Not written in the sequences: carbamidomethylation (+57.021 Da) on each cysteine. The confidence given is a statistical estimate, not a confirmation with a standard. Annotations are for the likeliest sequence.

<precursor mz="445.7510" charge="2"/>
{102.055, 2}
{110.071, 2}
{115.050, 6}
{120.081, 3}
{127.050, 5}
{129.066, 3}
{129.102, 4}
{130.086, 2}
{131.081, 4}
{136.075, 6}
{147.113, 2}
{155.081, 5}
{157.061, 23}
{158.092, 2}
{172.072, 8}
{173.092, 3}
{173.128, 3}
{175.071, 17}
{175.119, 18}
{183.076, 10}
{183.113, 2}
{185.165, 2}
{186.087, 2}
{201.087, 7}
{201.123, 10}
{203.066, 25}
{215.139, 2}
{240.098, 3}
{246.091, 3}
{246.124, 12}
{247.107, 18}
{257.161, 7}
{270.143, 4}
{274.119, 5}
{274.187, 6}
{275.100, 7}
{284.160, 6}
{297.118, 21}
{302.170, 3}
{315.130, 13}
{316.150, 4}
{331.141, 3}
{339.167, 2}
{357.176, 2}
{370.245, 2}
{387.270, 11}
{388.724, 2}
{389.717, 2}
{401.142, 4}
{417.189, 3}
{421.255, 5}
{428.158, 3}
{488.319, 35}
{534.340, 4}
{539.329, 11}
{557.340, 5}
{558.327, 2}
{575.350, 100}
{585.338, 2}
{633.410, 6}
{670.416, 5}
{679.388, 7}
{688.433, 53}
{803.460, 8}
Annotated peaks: 175.119 y(1) +R, 274.187 y(2) +V, 387.270 y(3) +L, 488.319 y(4) +T, 575.350 y(5) +S, 688.433 y(6) +L, 803.460 y(7) +D, 203.066 b(2) +SD, 316.150 b(3) +L, 158.092 y(1)-NH3, 257.161 y(2)-NH3, 370.245 y(3)-NH3, 557.340 y(5)-H2O, 558.327 y(5)-NH3, 175.071 a(2), 173.128 internal-LS-CO, 183.113 internal-LS-H2O, 201.123 internal-LS, 215.139 internal-TL, 284.160 internal-LST-H2O, 302.170 internal-LST
Call: SDLSTLVR
Match confidence: 99%
Other contenders: none found
Elemental formula: C37H67N11O14
Precursor mass error: +0.6 ppm
Backbone bonds with an ion: 7 of 7
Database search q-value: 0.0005

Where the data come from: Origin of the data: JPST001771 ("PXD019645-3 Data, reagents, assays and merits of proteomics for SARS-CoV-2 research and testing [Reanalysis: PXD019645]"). Sample conditions: material: cells. The sample was digested using trypsin. Spectrometer: Orbitrap Fusion Lumos.